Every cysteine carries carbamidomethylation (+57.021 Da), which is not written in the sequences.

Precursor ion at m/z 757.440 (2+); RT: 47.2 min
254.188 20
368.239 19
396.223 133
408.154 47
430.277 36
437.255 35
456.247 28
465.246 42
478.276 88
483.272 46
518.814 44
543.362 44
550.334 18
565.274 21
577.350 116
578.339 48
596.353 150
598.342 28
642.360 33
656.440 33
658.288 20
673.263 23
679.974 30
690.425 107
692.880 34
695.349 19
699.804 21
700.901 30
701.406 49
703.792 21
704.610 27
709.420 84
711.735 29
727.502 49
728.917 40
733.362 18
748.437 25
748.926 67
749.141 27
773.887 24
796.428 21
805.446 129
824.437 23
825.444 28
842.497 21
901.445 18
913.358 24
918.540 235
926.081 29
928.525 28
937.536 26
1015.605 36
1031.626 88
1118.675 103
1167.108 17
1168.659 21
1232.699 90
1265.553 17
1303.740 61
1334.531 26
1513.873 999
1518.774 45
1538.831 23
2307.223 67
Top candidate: VSIPLQADFIGVVR (65%)
Observed mass: 1512.865 Da
Ions assigned: 430.277 y4, 543.362 y5, 690.425 y6, 709.420 b7, 748.437 p-H2O++, 748.926 p-NH3++, 805.446 y7, 824.437 b8, 1513.873 p

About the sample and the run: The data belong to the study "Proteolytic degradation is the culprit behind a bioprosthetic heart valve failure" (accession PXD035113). This one is from Homo sapiens. Protease: trypsin. Note that the instrument was maXis.